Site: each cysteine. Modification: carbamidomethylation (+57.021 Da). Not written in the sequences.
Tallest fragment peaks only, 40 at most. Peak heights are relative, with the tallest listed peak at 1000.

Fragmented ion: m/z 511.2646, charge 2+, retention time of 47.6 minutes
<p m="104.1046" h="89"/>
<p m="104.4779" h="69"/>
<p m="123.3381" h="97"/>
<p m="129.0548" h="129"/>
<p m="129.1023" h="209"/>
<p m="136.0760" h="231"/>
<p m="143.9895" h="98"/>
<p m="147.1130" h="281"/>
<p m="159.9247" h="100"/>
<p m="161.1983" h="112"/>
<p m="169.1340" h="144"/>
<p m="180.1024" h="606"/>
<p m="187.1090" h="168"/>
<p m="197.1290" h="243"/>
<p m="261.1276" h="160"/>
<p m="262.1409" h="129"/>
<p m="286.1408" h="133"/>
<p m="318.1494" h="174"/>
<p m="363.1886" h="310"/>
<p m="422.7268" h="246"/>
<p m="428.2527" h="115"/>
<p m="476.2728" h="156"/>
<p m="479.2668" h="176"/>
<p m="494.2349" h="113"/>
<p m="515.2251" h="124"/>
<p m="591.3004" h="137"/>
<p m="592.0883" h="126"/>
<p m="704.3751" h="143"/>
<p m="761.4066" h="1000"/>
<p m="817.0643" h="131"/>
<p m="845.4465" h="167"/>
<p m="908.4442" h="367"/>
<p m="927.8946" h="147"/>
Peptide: IM[+15.9949]GLDITDK (confident)
Modifications: oxidation on M2
Theoretical neutral mass: 1020.5161 Da
Error: -1.5 ppm
Explained intensity: 52%
Backbone bonds with an ion: 8 of 8
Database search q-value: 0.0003
Protein match: DNA topoisomerase 2 (PBANKA_1011400, A0A509AJ99)
Observed mass: 1020.515 Da
Stretches of unproven order: none
Fragment annotation:
<p m="104.1046" h="89"/> none
<p m="104.4779" h="69"/> none
<p m="123.3381" h="97"/> none
<p m="129.0548" h="129"/> none
<p m="129.1023" h="209"/> y1-H2O
<p m="136.0760" h="231"/> none
<p m="143.9895" h="98"/> none
<p m="147.1130" h="281"/> y1
<p m="159.9247" h="100"/> none
<p m="161.1983" h="112"/> none
<p m="169.1340" h="144"/> none
<p m="180.1024" h="606"/> none
<p m="187.1090" h="168"/> none
<p m="197.1290" h="243"/> b2-CH4SO
<p m="261.1276" h="160"/> b2
<p m="262.1409" h="129"/> y2
<p m="286.1408" h="133"/> int(GLD)
<p m="318.1494" h="174"/> b3
<p m="363.1886" h="310"/> y3
<p m="422.7268" h="246"/> none
<p m="428.2527" h="115"/> none
<p m="476.2728" h="156"/> y4
<p m="479.2668" h="176"/> prec-CH4SO++
<p m="494.2349" h="113"/> none
<p m="515.2251" h="124"/> none
<p m="591.3004" h="137"/> y5
<p m="592.0883" h="126"/> none
<p m="704.3751" h="143"/> none
<p m="761.4066" h="1000"/> y7
<p m="817.0643" h="131"/> none
<p m="845.4465" h="167"/> none
<p m="908.4442" h="367"/> y8
<p m="927.8946" h="147"/> none

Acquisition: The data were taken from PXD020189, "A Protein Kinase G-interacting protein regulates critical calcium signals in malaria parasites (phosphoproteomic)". Sample organism: Plasmodium berghei ANKA. The peptides come from proteins digested with trypsin. Spectra were acquired on Orbitrap Fusion Lumos.